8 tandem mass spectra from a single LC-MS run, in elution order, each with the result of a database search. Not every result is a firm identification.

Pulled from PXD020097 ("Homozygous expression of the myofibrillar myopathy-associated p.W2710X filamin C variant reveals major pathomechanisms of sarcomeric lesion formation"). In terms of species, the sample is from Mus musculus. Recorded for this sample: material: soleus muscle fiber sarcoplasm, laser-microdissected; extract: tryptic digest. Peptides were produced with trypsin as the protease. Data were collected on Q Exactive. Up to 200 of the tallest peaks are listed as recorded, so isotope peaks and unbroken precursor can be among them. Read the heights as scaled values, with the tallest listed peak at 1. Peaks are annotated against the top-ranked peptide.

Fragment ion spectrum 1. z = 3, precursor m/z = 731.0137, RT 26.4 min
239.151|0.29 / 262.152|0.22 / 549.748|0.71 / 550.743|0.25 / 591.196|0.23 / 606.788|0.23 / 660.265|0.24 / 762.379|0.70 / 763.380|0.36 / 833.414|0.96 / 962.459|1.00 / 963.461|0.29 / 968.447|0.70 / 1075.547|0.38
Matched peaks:
962.459: y8
833.414: y7
549.748: b9-H2O^2+
762.379: y6
1075.547: y9
763.380: y6 isotope
239.151: b2-H2O
963.461: y8 isotope
606.788: b10-NH3^2+
262.152: y2
Match: QKYEETHAELEASQK(fo)ESR (40%)
Measured neutral mass: 2190.019 Da

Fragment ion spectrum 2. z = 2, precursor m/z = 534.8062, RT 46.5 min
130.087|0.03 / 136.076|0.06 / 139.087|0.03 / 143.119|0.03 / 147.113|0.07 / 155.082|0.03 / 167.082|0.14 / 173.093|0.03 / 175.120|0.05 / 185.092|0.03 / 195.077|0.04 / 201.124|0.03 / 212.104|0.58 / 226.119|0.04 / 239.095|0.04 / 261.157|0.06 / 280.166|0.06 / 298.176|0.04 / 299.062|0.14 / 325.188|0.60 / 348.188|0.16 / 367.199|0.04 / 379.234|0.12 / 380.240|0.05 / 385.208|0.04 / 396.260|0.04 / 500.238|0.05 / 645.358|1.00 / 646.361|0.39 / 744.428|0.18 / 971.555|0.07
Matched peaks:
645.358: y6
325.188: b3
212.104: b2
646.361: y6 isotope
744.428: y7
348.188: y3
167.082: int PS-H2O
971.555: y9
147.113: y1
261.157: y2
280.166: int PSI-H2O
195.077: b2-NH3
298.176: int PSI
385.208: int PSIS
130.087: y1-NH3
201.124: int SI
185.092: int PS
Match: PNLVPSISNK (99%)
Formula: C47H81N13O15
Measured neutral mass: 1067.598 Da
Peptide ends: one end was not made by the enzyme
Stretches of unproven order: P5-I7

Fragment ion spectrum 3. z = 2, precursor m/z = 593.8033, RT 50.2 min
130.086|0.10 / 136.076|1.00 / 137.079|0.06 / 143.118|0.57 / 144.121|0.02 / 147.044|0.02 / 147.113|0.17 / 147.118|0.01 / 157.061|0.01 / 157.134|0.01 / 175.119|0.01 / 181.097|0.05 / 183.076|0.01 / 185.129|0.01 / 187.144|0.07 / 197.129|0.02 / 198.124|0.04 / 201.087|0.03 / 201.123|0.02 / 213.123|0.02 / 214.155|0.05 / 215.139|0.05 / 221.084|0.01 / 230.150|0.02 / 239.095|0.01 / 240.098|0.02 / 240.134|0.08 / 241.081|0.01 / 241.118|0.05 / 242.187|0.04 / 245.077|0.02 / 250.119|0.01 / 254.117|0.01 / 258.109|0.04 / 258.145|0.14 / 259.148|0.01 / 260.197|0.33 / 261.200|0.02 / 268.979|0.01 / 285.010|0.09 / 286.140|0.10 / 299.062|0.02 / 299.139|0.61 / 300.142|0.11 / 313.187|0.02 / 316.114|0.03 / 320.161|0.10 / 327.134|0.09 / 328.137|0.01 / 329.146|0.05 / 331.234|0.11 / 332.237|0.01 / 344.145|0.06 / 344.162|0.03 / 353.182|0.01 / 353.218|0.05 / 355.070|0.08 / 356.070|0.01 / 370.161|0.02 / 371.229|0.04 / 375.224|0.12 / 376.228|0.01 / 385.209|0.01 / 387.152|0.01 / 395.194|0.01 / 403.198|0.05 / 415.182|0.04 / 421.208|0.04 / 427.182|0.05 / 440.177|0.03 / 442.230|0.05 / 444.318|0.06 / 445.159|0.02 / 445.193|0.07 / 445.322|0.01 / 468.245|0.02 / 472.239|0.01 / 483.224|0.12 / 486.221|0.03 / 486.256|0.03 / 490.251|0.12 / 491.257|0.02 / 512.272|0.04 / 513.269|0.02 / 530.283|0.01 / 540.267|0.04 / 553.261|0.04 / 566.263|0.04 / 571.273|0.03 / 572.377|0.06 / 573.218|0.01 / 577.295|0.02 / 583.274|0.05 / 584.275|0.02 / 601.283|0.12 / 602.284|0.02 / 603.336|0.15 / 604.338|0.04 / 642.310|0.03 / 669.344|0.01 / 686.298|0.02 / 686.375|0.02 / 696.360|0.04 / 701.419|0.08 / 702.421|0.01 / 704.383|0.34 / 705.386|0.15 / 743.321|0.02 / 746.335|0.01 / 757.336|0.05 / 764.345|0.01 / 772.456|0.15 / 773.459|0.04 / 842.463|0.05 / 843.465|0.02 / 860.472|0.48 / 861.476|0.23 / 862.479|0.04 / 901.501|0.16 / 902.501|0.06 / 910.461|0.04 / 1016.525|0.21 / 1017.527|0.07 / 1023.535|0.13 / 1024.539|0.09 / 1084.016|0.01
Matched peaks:
136.076: imm. Y
299.139: a2
860.472: y7
704.383: y6
260.197: y2
861.476: y7 isotope
147.113: y1
603.336: y5
705.386: y6 isotope
258.145: int K(fo)T
1023.535: y8
375.224: y3
490.251: y4
483.224: b3
300.142: a2 isotope
130.086: y1-NH3
320.161: int YK(fo)
327.134: b2
1024.539: y8 isotope
240.134: int K(fo)T-H2O
445.193: int TIDD
187.144: int TI-CO
344.145: int IDD
137.079: imm. Y isotope
403.198: int YK(fo)T-H2O
215.139: int TI
353.218: int K(fo)TI-H2O
842.463: y7-H2O
512.272: y8^2+
566.263: b4-H2O
421.208: int YK(fo)T
604.338: y5 isotope
371.229: int K(fo)TI
242.187: y2-H2O
862.479: y7 2nd isotope
486.256: int K(fo)TID
261.200: y2 isotope
230.150: int K(fo)T-CO
843.465: y7-H2O isotope
491.257: y4 isotope
197.129: int TI-H2O
686.375: y6-H2O
328.137: b2 isotope
376.228: y3 isotope
472.239: y4-H2O
259.148: int K(fo)T isotope
Match: YYK(fo)TIDDLK (90%)
Formula: C55H83N11O18
Protein match: Keratin, type I cytoskeletal 10 (KRT10, P13645)
Species: Homo sapiens
Measured neutral mass: 1185.592 Da
Stretches of unproven order: none

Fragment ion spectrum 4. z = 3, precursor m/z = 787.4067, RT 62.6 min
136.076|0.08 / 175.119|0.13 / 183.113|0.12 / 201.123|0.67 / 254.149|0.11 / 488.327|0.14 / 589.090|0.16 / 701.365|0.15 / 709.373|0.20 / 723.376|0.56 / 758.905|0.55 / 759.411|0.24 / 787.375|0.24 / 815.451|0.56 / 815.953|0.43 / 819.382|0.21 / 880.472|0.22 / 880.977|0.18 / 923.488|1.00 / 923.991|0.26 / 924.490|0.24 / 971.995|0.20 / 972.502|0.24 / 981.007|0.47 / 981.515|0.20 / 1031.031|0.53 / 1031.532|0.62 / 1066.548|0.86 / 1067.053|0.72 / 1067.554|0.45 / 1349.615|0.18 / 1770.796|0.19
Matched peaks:
923.488: y16^2+
1066.548: y19^2+
1067.053: y19^2+ isotope
201.123: a2
1031.532: y18^2+ isotope
815.451: y14^2+
758.905: y13^2+
1031.031: y18^2+
1067.554: y19^2+ 2nd isotope
815.953: y14^2+ isotope
923.991: y16^2+ isotope
924.490: y16^2+ 2nd isotope
759.411: y13^2+ isotope
972.502: y17-NH3^2+ isotope
971.995: y17-NH3^2+
709.373: y12^2+
175.119: y1
Match: EVATNSELVQSGK(fo)SEISELRR (15%); EVATNSELVQS(fo)GKSEISELRR (5%); EVATNSELVQSGKSEIS(fo)ELRR (5%); EVATNSELVQSGKS(fo)EISELRR (5%)
Too few site-determining ions to place the modification firmly.
Measured neutral mass: 2359.198 Da

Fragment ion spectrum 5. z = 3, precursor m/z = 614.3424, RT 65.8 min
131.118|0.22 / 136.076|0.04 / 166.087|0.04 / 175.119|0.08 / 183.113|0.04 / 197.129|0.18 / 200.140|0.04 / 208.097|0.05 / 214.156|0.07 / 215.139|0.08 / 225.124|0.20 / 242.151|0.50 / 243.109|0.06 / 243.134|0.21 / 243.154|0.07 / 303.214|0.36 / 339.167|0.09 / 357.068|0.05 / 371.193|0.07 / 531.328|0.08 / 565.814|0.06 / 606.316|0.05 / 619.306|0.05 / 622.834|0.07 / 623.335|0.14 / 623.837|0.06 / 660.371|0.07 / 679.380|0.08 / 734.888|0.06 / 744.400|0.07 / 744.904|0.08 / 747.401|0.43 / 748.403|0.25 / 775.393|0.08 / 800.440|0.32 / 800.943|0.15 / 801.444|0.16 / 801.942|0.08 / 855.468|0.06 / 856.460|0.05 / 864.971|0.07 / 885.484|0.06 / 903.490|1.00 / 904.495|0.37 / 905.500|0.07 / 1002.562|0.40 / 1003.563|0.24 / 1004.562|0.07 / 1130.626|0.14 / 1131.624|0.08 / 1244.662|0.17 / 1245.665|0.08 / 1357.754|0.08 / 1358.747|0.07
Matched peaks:
903.490: y7
242.151: b2
747.401: y6
1002.562: y8
904.495: y7 isotope
303.214: y2
800.440: y13^2+
748.403: y6 isotope
1003.563: y8 isotope
243.134: int LE
225.124: b2-NH3
1244.662: y10
801.444: y13^2+ 2nd isotope
800.943: y13^2+ isotope
1130.626: y9
801.942: y13^2+ 3rd isotope
679.380: y11^2+
1131.624: y9 isotope
531.328: y4
1357.754: y11
1245.665: y10 isotope
215.139: int LE-CO
622.834: y10^2+
214.156: a2
660.371: y5
1004.562: y8 2nd isotope
1358.747: y11 isotope
371.193: int QLE
905.500: y7 2nd isotope
243.154: b2 isotope
885.484: y7-H2O
565.814: y9^2+
243.109: int NQ
734.888: y12-H2O^2+
855.468: y14-H2O^2+
Match: IQLELNQVK(fo)SEIDRK (90%)
Formula: C79H137N23O27
Measured neutral mass: 1840.005 Da
Stretches of unproven order: I1-Q2, L3-E4, I12-D13, R14-K15

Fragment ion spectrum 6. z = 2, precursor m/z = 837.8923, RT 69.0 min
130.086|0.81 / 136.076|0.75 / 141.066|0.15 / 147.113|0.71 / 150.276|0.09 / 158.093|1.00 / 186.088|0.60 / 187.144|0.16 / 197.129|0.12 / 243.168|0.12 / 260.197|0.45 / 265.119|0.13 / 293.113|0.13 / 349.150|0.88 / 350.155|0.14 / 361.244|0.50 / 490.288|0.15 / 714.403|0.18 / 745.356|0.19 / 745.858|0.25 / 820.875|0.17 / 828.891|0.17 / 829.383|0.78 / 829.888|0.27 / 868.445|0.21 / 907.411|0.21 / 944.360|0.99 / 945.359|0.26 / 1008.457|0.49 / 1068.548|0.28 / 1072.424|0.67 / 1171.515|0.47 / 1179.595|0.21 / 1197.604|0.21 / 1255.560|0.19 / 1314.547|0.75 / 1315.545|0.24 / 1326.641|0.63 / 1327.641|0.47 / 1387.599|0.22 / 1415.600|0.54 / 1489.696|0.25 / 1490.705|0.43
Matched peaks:
158.093: a2
944.360: b8
349.150: b3
130.086: y1-NH3
829.383: parent-NH3^2+
1314.547: b11
136.076: imm. Y
147.113: y1
1072.424: b9
1326.641: y11
186.088: b2
1415.600: b12
361.244: y3
1327.641: y11 isotope
260.197: y2
1490.705: y12 isotope
1068.548: y9
829.888: parent-NH3^2+ isotope
945.359: b8 isotope
1489.696: y12
745.858: y12^2+ isotope
1315.545: b11 isotope
1387.599: a12
1179.595: y10-H2O
1197.604: y10
868.445: y7
745.356: y12^2+
714.403: y6-NH3
828.891: parent-H2O^2+
490.288: y4
350.155: b3 isotope
265.119: int YE-CO
293.113: int YE
243.168: y2-NH3
Match: NAYEESLDQLETLK + a sodium ion in place of a proton (+21.982 Da) (site open) (90%)
Measured neutral mass: 1673.770 Da

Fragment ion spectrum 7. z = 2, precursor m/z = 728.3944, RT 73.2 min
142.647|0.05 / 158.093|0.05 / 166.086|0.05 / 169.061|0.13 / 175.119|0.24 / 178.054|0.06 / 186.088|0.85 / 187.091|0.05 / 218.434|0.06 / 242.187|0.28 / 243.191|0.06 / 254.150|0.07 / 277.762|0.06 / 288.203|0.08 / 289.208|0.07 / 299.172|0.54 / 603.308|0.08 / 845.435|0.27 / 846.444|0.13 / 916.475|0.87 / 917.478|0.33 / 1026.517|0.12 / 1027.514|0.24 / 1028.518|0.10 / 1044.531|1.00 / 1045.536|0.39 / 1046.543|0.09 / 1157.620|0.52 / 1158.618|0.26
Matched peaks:
1044.531: y8
916.475: y7
186.088: b2
299.172: b3
1157.620: y9
1045.536: y8 isotope
917.478: y7 isotope
845.435: y6
1158.618: y9 isotope
175.119: y1
1027.514: y8-NH3
846.444: y6 isotope
169.061: b2-NH3
1026.517: y8-H2O
1028.518: y8-NH3 isotope
1046.543: y8 2nd isotope
288.203: y2
603.308: y4
187.091: b2 isotope
158.093: a2
Match: ANLLQAEIE(cam)ELR (35%); ANLLQAEIEE(cam)LR (35%)
Too few site-determining ions to place the modification firmly.
Measured neutral mass: 1454.774 Da

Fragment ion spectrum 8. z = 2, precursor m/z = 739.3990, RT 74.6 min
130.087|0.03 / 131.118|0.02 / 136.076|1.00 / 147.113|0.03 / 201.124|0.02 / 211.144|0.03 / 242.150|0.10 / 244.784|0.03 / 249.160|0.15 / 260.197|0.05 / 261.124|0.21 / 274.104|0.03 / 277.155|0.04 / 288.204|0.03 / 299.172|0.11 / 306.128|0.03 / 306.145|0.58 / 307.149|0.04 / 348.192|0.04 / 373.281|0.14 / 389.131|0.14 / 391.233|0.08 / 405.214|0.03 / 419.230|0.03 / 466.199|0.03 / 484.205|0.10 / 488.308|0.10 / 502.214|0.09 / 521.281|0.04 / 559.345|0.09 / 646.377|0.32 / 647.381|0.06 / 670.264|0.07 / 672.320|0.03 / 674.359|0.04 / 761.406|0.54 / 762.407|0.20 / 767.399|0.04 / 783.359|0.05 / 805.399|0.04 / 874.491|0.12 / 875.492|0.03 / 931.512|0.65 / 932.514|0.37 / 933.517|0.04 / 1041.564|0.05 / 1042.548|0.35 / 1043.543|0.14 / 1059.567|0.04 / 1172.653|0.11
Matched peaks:
136.076: imm. Y
931.512: y9
306.145: b3
761.406: y7
932.514: y9 isotope
1042.548: y10-NH3
646.377: y6
762.407: y7 isotope
249.160: int YL-CO
1043.543: y10-NH3 isotope
373.281: y3
389.131: int N(deam)SAD
874.491: y8
1172.653: y11
299.172: int LQG
242.150: int LQ
488.308: y4
559.345: y5
391.233: a4
647.381: y6 isotope
260.197: y2
1041.564: y10-H2O
1059.567: y10
307.149: b3 isotope
277.155: int YL
933.517: y9 2nd isotope
348.192: int AYL
521.281: y10-H2O^2+
274.104: int N(deam)SA
405.214: int YLQ
875.492: y8 isotope
419.230: b4
130.087: y1-NH3
147.113: y1
Match: AAYLQGLN(deam)SADLLK (99%)
Formula: C66H108N16O22
Protein match: Myosin-2 (Myh2, G3UW82)
Species: Mus musculus
Measured neutral mass: 1476.783 Da
Stretches of unproven order: A1-Y3